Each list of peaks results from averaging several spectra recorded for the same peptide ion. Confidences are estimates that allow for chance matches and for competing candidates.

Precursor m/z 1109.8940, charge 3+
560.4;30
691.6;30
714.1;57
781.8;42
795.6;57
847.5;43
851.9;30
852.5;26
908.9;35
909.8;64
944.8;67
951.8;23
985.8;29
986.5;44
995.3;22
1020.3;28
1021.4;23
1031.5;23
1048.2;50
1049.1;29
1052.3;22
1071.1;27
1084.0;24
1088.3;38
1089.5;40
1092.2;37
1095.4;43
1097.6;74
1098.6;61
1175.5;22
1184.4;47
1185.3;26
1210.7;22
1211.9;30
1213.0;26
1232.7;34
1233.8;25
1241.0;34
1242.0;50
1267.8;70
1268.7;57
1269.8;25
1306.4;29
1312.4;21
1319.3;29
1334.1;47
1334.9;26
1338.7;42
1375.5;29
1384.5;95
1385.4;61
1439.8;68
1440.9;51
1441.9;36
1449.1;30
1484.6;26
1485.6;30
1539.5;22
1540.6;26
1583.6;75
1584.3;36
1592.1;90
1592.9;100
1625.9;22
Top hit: (itraq4)-SQAETGEIK(itraq4)GHYLN(deam)ATAGTC(cam)EEMIK(itraq4)R, secure, 99%
Calculated monoisotopic mass: 3326.6600 Da; Explained intensity: 39%; Protein match: Ribulose bisphosphate carboxylase large chain (rbcL, O03042); Protein positions: 228-253; Taxon: Arabidopsis thaliana; Order taken from the database: S1-Q2, A3-T5, G6-E7, I8-K9, T19-E22, M23-R26
Interpreted peaks:
y4: 691.6
y8: 1210.7
y9: 1267.8
y10: 1338.7
y11: 1439.8
y13: 1625.9
y15++: 951.8
y16++: 1020.3
y19++: 1241.0
y21++: 1334.1
y24++: 1484.6
b7: 847.5
b9: 1232.7
b11++: 714.1
b12++: 795.6
b13++: 851.9
b14++: 909.8
b17++: 1031.5
b22++: 1319.3
y3 or b4: 560.4
b23++ or y22++: 1384.5
b9 iso1: 1233.8
y9 iso1: 1268.7
y11 iso1: 1440.9

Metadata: Sample: Arabidopsis thaliana. Ion dissociation was performed by CID. Fragment tolerance: 0.5 m/z.